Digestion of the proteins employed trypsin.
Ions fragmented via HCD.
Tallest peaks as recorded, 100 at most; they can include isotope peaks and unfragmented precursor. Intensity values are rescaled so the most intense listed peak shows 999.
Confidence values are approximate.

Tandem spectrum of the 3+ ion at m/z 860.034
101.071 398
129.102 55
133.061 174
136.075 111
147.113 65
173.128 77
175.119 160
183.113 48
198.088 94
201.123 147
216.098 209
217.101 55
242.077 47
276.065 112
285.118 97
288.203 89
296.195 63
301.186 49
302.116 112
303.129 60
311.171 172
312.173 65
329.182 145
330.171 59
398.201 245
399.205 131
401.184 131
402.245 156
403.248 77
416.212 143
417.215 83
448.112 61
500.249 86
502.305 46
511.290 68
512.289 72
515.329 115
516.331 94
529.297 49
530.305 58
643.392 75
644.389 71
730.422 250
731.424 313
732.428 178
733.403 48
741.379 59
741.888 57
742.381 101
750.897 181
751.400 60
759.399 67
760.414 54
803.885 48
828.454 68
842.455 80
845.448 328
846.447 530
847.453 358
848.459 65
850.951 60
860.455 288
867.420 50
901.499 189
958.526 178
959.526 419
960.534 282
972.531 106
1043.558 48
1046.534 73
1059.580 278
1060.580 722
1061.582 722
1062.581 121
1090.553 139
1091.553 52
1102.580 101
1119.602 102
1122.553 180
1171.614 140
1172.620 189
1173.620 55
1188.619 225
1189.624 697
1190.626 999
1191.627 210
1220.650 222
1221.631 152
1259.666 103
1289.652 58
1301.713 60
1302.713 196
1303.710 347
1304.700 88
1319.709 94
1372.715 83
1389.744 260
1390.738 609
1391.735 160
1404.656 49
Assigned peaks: [(147.113, "y1 +K"), (1046.534, "y9"), (1289.652, "y12 +GSV"), (1404.656, "y13 +D"), (867.420, "y16(2+) +TDL"), (276.065, "b2 +DC[+57.0215]"), (448.112, "b4 +GD"), (129.102, "y1-H2O"), (101.071, "Imm-Q"), (136.075, "Imm-Y")]
Possible peptides:
- DC[+57.0215]GDFSYTDLDGSVSDHQGLYVK (prob. 90%)
Modifications: carbamidomethylation on C2 | Elemental formula: C110H160N28O42S | Calculated mass: 2577.0966 Da | Explained intensity: 6% | Backbone bonds with an ion: 7 of 22 | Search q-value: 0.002 | Specificity: one end was not made by the enzyme | Residues whose order the peaks leave open: D1-C2, G3-D4, F5-Y7, T8-L10, G12-V14, S15-V22